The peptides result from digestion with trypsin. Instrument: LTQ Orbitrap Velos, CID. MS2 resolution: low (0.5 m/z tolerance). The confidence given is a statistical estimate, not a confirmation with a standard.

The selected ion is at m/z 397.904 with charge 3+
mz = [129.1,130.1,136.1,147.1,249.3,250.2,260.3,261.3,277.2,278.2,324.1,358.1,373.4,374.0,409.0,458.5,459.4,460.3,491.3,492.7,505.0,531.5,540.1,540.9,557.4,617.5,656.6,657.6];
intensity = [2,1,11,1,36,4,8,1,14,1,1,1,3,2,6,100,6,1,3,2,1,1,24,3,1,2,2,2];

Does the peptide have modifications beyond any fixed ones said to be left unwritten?
No modification to report.

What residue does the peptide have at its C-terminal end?
Lysine, i.e. K.

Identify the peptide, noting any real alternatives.
LYVAKVEELK (99%)

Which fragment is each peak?
260.3  y2
617.5  y5
373.4  y6++
409.0  y7++
458.5  y8++
540.1  y9++
277.2  b2
129.1  y1-H2O
249.3  a2
136.1  immonium Y

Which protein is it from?
Diazepam-binding inhibitor-like 5 (A0A8W4FAB6), residues 73 to 82; number of other genes with the same peptide: 1.

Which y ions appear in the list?
y2, y5, y6, y7, y8 and y9.